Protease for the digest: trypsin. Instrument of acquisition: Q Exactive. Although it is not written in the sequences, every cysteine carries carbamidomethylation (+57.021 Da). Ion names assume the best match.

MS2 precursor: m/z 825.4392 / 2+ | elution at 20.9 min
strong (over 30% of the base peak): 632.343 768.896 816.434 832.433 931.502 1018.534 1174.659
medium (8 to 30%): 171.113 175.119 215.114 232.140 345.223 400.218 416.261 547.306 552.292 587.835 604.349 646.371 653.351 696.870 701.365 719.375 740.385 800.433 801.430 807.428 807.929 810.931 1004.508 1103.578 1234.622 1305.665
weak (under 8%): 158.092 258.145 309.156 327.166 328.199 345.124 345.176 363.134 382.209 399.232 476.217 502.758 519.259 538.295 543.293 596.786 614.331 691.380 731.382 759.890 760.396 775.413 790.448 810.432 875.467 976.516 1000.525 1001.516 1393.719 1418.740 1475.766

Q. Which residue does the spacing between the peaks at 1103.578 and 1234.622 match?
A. The step is 131.044; methionine (M) has residue mass 131.040 and matches it.

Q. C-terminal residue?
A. Arginine (R).

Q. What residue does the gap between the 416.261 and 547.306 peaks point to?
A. Gap of 131.045 observed, consistent with residue mass 131.040 for methionine (M).

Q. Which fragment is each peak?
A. 175.12 [y1] | 232.14 [y2] | 345.22 [y3] | 416.26 [y4] | 547.31 [y5] | 646.37 [y6] | 775.41 [y7] | 832.43 [y8] | 931.50 [y9] | 1018.53 [y10] | 1174.66 [y11] | 587.84 [y11^2+] | 653.35 [y12^2+] | 696.87 [y13^2+] | 740.39 [y14^2+] | 768.90 [y15^2+] | 171.11 [b2] | 258.15 [b3] | 345.18 [b4] | 476.22 [b5] | 632.34 [b6] | 719.38 [b7] | 875.47 [b9] | 1004.51 [b10] | 502.76 [b10^2+] | 1103.58 [b11] | 552.29 [b11^2+] | 1234.62 [b12] | 1305.67 [b13] | 1418.74 [b14] | 1475.77 [b15] | 158.09 [y1-NH3] | 215.11 [y2-NH3] | 328.20 [y3-NH3] | 399.23 [y4-NH3] | 1000.53 [y10-H2O] | 1001.52 [y10-NH3] | 731.38 [y14-H2O^2+] | 759.89 [y15-H2O^2+] | 327.17 [b4-H2O] | 614.33 [b6-H2O] | 701.37 [b7-H2O] | 800.43 [b8-H2O] | 604.35 [a6] | 691.38 [a7] | 976.52 [a10] | 816.43 [prec-H2O^2+] | 363.13 [GSSM internal] | 760.40 [y15-H2O^2+ M+1] | 801.43 [b8-H2O M+1]

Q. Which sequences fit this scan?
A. IGSSMK[Dimethyl]SVGEVMAIGR, 90%

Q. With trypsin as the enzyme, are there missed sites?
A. Zero.

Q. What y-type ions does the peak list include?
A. y1, y2, y3, y4, y5, y6, y7, y8, y9, y10, y11, y12, y13, y14 and y15.